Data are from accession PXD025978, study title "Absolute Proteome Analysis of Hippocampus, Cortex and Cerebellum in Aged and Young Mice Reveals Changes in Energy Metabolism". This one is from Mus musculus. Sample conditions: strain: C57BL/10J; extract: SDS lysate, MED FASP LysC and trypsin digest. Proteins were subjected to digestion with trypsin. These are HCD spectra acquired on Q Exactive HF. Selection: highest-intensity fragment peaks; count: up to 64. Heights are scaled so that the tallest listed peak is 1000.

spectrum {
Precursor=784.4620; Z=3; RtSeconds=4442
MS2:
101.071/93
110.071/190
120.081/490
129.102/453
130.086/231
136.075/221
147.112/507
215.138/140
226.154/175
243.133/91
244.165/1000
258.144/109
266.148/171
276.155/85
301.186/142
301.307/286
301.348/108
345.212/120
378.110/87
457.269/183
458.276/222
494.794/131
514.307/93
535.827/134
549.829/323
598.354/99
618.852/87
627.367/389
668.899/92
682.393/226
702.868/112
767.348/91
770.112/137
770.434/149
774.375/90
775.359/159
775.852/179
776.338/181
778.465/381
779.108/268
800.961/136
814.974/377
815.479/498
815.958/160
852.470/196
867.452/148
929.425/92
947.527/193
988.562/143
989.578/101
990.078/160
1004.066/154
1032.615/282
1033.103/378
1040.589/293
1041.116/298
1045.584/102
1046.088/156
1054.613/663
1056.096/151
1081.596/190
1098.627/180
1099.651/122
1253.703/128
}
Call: RRAPAPPAPLAPPAPPAPPALTPK, probable, 90%
Modified residues: none; Calculated monoisotopic mass: 2350.3638 Da; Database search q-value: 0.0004; Protein: EH domain-binding protein 1 (Ehbp1, Q69ZW3); Organism: Mus musculus
Matched peaks: 147.112 y1, 244.165 y2, 345.212 y3, 494.794 y10^2, 1253.703 y13, 627.367 y13^2, 514.307 b10^2, 549.829 b11^2, 598.354 b12^2, 682.393 b14^2, 814.974 b17^2, 947.527 b20^2, 1054.613 b22^2, 129.102 y1-18, 130.086 y1-17, 226.154 y2-18, 618.852 y13-17^2, 770.434 b16-18^2, 1045.584 b22-18^2, 1046.088 b22-17^2, 778.465 precursor-18^3, 266.148 int PAP, 815.479 b17^2 13C